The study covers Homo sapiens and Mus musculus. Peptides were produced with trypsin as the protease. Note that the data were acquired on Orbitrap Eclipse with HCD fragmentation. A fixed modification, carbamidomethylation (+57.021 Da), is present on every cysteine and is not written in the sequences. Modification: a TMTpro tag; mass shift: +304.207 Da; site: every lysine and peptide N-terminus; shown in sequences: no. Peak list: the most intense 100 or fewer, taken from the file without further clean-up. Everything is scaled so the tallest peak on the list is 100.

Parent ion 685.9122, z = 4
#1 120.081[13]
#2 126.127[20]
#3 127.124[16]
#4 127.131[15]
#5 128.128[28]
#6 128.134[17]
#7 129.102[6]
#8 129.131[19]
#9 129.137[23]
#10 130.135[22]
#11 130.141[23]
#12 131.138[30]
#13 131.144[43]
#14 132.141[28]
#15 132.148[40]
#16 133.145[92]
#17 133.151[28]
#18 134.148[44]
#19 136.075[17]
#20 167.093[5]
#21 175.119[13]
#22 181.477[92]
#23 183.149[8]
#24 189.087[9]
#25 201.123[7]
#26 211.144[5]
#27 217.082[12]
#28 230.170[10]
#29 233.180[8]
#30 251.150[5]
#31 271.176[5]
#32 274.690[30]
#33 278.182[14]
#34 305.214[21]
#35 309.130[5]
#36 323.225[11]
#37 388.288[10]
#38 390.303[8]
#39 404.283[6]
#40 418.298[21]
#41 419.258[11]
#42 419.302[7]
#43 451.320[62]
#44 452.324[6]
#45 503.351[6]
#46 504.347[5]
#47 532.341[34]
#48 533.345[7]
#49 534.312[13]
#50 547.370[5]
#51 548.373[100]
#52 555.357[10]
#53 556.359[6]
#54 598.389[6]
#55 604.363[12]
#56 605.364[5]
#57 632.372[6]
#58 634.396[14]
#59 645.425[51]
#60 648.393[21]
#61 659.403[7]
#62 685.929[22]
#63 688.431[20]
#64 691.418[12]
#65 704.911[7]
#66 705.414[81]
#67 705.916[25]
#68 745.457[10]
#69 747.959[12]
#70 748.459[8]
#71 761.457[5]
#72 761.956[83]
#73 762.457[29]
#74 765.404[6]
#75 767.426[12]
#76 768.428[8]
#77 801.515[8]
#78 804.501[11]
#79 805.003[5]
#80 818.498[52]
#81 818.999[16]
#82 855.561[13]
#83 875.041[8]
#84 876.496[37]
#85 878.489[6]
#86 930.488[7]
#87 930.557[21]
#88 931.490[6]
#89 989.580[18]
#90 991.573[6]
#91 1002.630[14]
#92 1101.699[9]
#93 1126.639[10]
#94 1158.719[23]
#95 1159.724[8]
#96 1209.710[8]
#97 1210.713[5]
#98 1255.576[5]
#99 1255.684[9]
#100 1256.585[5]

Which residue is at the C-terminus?
K, that is, lysine.

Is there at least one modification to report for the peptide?
Negative.

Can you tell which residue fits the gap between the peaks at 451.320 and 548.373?
The distance between the peaks is 97.053, which fits the residue mass of proline (P), 97.053.

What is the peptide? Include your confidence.
1. NLLPLFVGHNLLLVSEEPK: 99%

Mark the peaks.
- imm F, 120.081
- reporter, 126.127
- reporter, 127.124
- reporter, 127.131
- reporter, 128.128
- reporter, 128.134
- reporter, 129.131
- reporter, 129.137
- reporter, 130.135
- reporter, 130.141
- reporter, 131.138
- reporter, 131.144
- reporter, 132.141
- reporter, 132.148
- reporter, 133.145
- reporter, 133.151
- reporter, 134.148
- LP-CO internal, 183.149
- SE-CO internal, 189.087
- LP internal, 211.144
- SE internal, 217.082
- y2++, 274.690
- tag ion, 305.214
- GHN internal, 309.130
- b1, 419.258
- y1, 451.320
- y1 M+1, 452.324
- a2, 504.347
- b2, 532.341
- b2 M+1, 533.345
- y2, 548.373
- b3, 645.425
- b9++, 648.393
- y3-H2O, 659.403
- b10++, 705.414
- b10++ M+1, 705.916
- b11++, 761.956
- b11++ M+1, 762.457
- b12++, 818.498
- b12++ M+1, 818.999
- b5, 855.561
- b13++, 875.041
- y15-NH3++, 991.573
- b6, 1002.630
- b7, 1101.699
- b8, 1158.719
- b8 M+1, 1159.724

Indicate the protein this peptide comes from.
Large ribosomal subunit protein uL10m (Mrpl10, Q3TBW2, Mus musculus), residues 142 to 160.

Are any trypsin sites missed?
The peptide contains none.

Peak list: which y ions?
y1 and y2.

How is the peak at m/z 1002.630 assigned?
m/z 1002.630 = b6; the first 6 residues (NLLPLF), charge 1+.